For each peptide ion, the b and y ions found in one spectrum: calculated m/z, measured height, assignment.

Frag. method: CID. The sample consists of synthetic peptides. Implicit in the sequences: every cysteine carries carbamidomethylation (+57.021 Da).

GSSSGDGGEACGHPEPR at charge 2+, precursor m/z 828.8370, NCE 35
272.172|22 = y2
401.214|2 = y3
462.211|5 = y8²⁺
491.173|3 = b6
498.267|100 = y4
583.754|24 = y11²⁺
605.216|2 = b8
628.733|1 = b14²⁺
635.326|15 = y5
641.267|6 = y12²⁺
669.778|10 = y13²⁺
692.347|25 = y6
713.294|12 = y14²⁺
734.259|3 = b9
756.810|19 = y15²⁺
805.296|8 = b10
852.378|36 = y7
923.415|28 = y8
965.327|4 = b11
1022.348|3 = b12
1052.458|5 = y9
1109.479|8 = y10
1159.407|97 = b13
1166.501|30 = y11
1256.460|3 = b14
1338.549|4 = y13
1385.502|20 = b15
1482.555|2 = b16

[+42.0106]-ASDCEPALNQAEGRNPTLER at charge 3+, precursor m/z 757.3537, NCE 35
316.114|2 = b3
471.759|2 = y8²⁺
476.145|1 = b4
536.281|1 = y9²⁺
571.799|2 = y10²⁺
605.187|3 = b5
615.346|2 = y5
635.829|2 = y11²⁺
692.850|15 = y12²⁺
729.389|2 = y6
749.392|4 = y13²⁺
773.277|1 = b7
784.911|2 = y14²⁺
833.437|100 = y15²⁺
886.361|3 = b8
897.958|27 = y16²⁺
977.974|21 = y17²⁺
983.950|1 = b18²⁺
1035.487|5 = y18²⁺
1048.471|1 = b19²⁺
1071.554|2 = y9
1079.003|2 = y19²⁺

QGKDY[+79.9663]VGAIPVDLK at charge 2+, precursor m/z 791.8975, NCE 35
260.197|16 = y2
375.224|5 = y3
571.345|100 = y5
684.429|15 = y6
699.357|6 = y12²⁺
718.845|2 = b13²⁺
727.868|1 = y13²⁺
755.466|4 = y7
812.488|13 = y8
911.556|4 = y9
1012.450|3 = b9
1154.586|4 = y10
1269.613|3 = y11

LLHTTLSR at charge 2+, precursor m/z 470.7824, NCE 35
227.175|2 = b2
238.645|2 = y4²⁺
262.151|2 = y2
357.698|100 = y6²⁺
364.234|13 = b3
375.235|3 = y3
414.240|10 = y7²⁺
476.283|7 = y4
577.330|25 = y5
679.414|1 = b6
714.389|14 = y6

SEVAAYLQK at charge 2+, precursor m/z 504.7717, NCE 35
147.113|1 = y1
217.082|71 = b2
275.171|4 = y2
316.150|41 = b3
387.187|19 = b4
388.255|14 = y3
396.734|23 = y7²⁺
458.225|19 = b5
461.256|1 = y8²⁺
551.319|37 = y4
621.288|9 = b6
622.356|51 = y5
693.393|97 = y6
734.372|7 = b7
792.461|100 = y7
862.430|10 = b8

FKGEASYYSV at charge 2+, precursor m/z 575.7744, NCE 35
205.118|26 = y2
276.171|10 = b2
368.182|17 = y3
462.235|15 = b4
473.719|4 = b8²⁺
517.235|43 = b9²⁺
531.245|12 = y4
533.272|24 = b5
618.277|12 = y5
620.304|26 = b6
689.314|13 = y6
783.367|44 = b7
818.357|1 = y7
875.378|15 = y8
946.430|100 = b8
1003.473|1 = y9
1033.463|30 = b9

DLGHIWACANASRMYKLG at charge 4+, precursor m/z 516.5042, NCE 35
229.118|3 = b2
361.685|2 = b6²⁺
397.203|4 = b7²⁺
423.199|2 = b4
424.206|9 = y11³⁺
427.731|1 = y7²⁺
447.885|5 = y12³⁺
463.250|4 = y8²⁺
477.219|3 = b8²⁺
480.282|3 = y4
555.790|9 = y10²⁺
612.299|100 = y16³⁺
635.805|17 = y11²⁺
671.324|9 = y12²⁺
722.362|1 = b6
764.363|2 = y13²⁺
793.399|3 = b7
820.905|2 = y14²⁺

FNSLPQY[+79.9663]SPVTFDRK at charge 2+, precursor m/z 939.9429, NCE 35
303.214|6 = y2
349.151|3 = b3
418.241|3 = y3
462.235|1 = b4
565.309|5 = y4
596.774|2 = y9²⁺
660.803|12 = y10²⁺
666.357|24 = y5
687.346|3 = b6
709.329|94 = y11²⁺
765.425|13 = y6
809.387|24 = y13²⁺
862.478|20 = y7
866.890|8 = b14²⁺
930.376|100 = b7
949.510|10 = y8
1017.408|3 = b8
1192.540|9 = y9
1213.529|6 = b10
1314.577|2 = b11
1320.598|2 = y10
1417.651|53 = y11
1461.645|2 = b12
1576.672|7 = b13
1731.810|1 = y14

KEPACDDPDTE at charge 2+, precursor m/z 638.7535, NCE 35
249.108|8 = y2
258.145|4 = b2
355.198|4 = b3
408.663|1 = b7²⁺
426.235|7 = b4
457.190|4 = b8²⁺
461.188|29 = y4
514.703|10 = b9²⁺
565.227|52 = b10²⁺
576.215|100 = y5
586.265|14 = b5
691.242|7 = y6
701.292|11 = b6
816.319|41 = b7
851.272|7 = y7
913.372|2 = b8
922.309|3 = y8
1019.362|33 = y9
1028.399|20 = b9
1129.447|17 = b10

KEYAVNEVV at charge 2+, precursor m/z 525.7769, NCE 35
217.155|5 = y2
346.197|2 = y3
417.703|27 = b7²⁺
421.208|4 = b3
460.240|19 = y4
467.237|100 = b8²⁺
492.245|5 = b4
559.309|2 = y5
591.314|32 = b5
630.346|2 = y6
705.357|3 = b6
793.409|1 = y7
834.399|36 = b7
933.468|31 = b8

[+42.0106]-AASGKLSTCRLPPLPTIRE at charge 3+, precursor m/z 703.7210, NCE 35
272.124|2 = b3
308.177|2 = y5²⁺
329.146|2 = b4
457.241|3 = b5
461.771|18 = y8²⁺
537.772|12 = b10²⁺
570.325|8 = b6
594.314|12 = b11²⁺
596.364|3 = y10²⁺
615.346|19 = y5
642.840|25 = b12²⁺
657.357|2 = b7
676.379|7 = y11²⁺
691.366|6 = b13²⁺
726.903|10 = y12²⁺
728.430|5 = y6
747.909|6 = b14²⁺
770.419|69 = y13²⁺
796.435|1 = b15²⁺
825.483|21 = y7
826.961|100 = y14²⁺
846.959|3 = b16²⁺
891.009|17 = y15²⁺
919.519|38 = y16²⁺
922.536|33 = y8
963.035|26 = y17²⁺
998.554|8 = y18²⁺
1035.620|5 = y9
1074.536|1 = b10
1187.620|6 = b11

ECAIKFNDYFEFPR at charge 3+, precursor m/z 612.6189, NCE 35
175.119|1 = y1
272.172|17 = y2
274.645|1 = y4²⁺
290.081|3 = b2
348.179|13 = y5²⁺
361.118|4 = b3
375.186|2 = b6²⁺
419.240|42 = y3
429.711|14 = y6²⁺
474.202|5 = b4
487.224|5 = y7²⁺
489.721|8 = b8²⁺
544.246|3 = y8²⁺
548.283|61 = y4
571.253|10 = b9²⁺
602.297|2 = b5
617.780|1 = y9²⁺
644.787|2 = b10²⁺
681.828|100 = y10²⁺
695.351|47 = y5
709.308|6 = b11²⁺
738.370|12 = y11²⁺
749.365|1 = b6
773.888|37 = y12²⁺
782.842|4 = b12²⁺
831.369|2 = b13²⁺
853.903|2 = y13²⁺
858.414|24 = y6
863.408|2 = b7
973.441|7 = y7
978.435|2 = b8
1141.498|1 = b9

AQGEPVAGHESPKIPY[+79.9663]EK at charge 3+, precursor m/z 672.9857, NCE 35
200.103|3 = b2
257.124|1 = b3
386.167|7 = b4
521.254|1 = y8²⁺
616.238|6 = y4
644.818|1 = b13²⁺
653.325|2 = b7
654.305|3 = y10²⁺
682.816|2 = y11²⁺
718.334|3 = y12²⁺
729.322|1 = y5
767.869|5 = y13²⁺
816.395|100 = y14²⁺
880.916|3 = y15²⁺
909.427|95 = y16²⁺
935.922|1 = b17²⁺

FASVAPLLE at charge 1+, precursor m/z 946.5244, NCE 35
471.281|100 = y4
476.250|3 = b5
542.318|30 = y5
573.303|1 = b6
641.387|4 = y6
686.387|12 = b7
728.419|7 = y7
799.456|34 = y8